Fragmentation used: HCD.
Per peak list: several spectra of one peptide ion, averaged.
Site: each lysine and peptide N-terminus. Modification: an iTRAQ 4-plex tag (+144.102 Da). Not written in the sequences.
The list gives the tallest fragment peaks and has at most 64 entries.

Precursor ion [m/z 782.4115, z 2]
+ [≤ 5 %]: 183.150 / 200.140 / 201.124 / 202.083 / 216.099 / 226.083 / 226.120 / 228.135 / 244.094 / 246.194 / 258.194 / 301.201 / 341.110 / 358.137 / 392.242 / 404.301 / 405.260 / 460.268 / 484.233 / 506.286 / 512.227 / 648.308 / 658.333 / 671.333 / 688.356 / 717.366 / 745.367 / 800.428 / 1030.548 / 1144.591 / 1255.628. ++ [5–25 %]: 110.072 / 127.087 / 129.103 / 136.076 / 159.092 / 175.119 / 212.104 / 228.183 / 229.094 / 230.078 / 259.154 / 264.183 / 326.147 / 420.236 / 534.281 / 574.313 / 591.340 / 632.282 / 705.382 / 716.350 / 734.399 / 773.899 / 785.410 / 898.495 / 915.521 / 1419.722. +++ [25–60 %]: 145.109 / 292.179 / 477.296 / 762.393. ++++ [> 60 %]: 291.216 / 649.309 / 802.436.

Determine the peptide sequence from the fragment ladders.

A neutral mass of 1562.808 Da follows from the precursor at m/z 782.4115 with charge 2+.

The y series is read from the C-terminus and starts from water plus a proton (19.018):
y1 291.216: +272.198 = K(+144.10)
y2 477.296: +186.080 = W
y3 591.340: +114.044 = N
y4 705.382: +114.042 = N
y5 802.436: +97.054 = P
y6 915.521: +113.085 = L/I
y7 1030.548: +115.027 = D
y8 1144.591: +114.043 = N
The gap from the last y ion to the whole peptide (MH+) is 419.22, which corresponds to perhaps F + Q, after taking off the terminal +144.10 (order unknown)

Beginning at a proton (1.007), read the b ions from the N-terminus:
b1 292.179: +291.172 = F with the terminal +144.10
b2 420.236: +128.057 = Q
b3 534.281: +114.045 = N
b4 649.309: +115.028 = D
b5 762.393: +113.084 = L/I

This spectrum was matched to FQNDLPNNWK, which has a computed mass of 1562.809 Da. Telling L from I takes more than these masses.

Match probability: 99%
Peaks accounted for: 145.109 is cleaved tag, 159.092 is imm. W, 202.083 is ND-CO internal, 212.104 is PN internal, 229.094 is NN internal, 230.078 is ND internal, 264.183 is a1+, 291.216 is y1+, 292.179 is b1+, 326.147 is PNN internal, 358.137 is QND internal, 392.242 is a2+, 420.236 is b2+, 460.268 is y2-NH3+, 477.296 is y2+, 506.286 is a3+, 512.227 is PNNW internal, 534.281 is b3+, 574.313 is y3-NH3+, 591.340 is y3+, 632.282 is b4-NH3+, 649.309 is b4+, 688.356 is y4-NH3+, 705.382 is y4+, 734.399 is a5+, 745.367 is b5-NH3+, 762.393 is b5+, 773.899 is p-NH3++, 785.410 is y5-NH3+, 802.436 is y5+, 898.495 is y6-NH3+, 915.521 is y6+, 1030.548 is y7+, 1144.591 is y8+